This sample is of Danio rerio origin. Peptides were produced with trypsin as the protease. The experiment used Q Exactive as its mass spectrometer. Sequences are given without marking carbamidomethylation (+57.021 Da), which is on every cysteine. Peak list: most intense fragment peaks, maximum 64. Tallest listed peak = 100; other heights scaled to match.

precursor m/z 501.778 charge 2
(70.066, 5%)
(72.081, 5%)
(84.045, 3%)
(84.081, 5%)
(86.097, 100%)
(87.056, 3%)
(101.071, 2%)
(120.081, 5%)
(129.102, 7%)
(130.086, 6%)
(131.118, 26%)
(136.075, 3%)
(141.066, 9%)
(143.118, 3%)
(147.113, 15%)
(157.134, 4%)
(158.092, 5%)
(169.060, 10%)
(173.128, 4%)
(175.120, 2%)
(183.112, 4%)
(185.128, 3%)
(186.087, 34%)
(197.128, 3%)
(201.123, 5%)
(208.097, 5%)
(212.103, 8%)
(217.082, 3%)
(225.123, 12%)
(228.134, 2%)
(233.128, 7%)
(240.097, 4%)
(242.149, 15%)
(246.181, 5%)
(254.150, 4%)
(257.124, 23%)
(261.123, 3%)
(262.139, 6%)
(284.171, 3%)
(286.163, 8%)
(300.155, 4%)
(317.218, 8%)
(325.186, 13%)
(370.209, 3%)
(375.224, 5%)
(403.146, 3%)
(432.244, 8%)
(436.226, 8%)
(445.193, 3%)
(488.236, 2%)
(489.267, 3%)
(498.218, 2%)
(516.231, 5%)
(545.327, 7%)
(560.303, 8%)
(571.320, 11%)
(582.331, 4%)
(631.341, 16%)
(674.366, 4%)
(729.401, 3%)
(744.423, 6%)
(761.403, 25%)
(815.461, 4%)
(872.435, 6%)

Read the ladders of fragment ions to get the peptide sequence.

A neutral mass of 1001.541 Da follows from the precursor at m/z 501.778 with charge 2+.

From a start of water plus a proton (19.018), the y ions read from the C-terminal end:
y1 147.113: +128.095 = K
y2 246.181: +99.068 = V
y3 317.218: +71.037 = A
y4 432.244: +115.026 = D
y5 545.327: +113.083 = L/I
y6 674.366: +129.039 = E
y7 761.403: +87.037 = S
Remaining mass between the last y ion and MH+: 241.15 = possibly L/I + Q

Combined: [gap 241.15]SELDAVK. These steps give only the mass of each gap. Leu and Ile weigh the same, so both are written L.

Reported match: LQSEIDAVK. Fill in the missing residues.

241.15 = LQ (calculated 241.143)
Total: 1001.539 Da calculated, 1001.541 Da from the precursor.

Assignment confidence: 99%
Fragment ions:
y1	147.113
y2	246.181
y3	317.218
y4	432.244
y5	545.327
y6	674.366
y7	761.403
b2	242.149
y1-H2O	129.102
y1-NH3	130.086
y8-NH3	872.435
y8-H2O^2+	436.226
b2-NH3	225.123
int. SE	217.082
int. IDA	300.155
int. SEID	445.193
V immonium	72.081
E-H2O immonium	84.045
K-NH3 immonium	84.081
L/I immonium	86.097
Q immonium	101.071
Likely also present: ANALAANLDK/2 at m/z 500.78, with b2 186.087, b3 257.124, y2 262.139, b4 370.209, y3 375.224, y4 489.267, y5 560.303, y6 631.341, y7 744.423, y8 815.461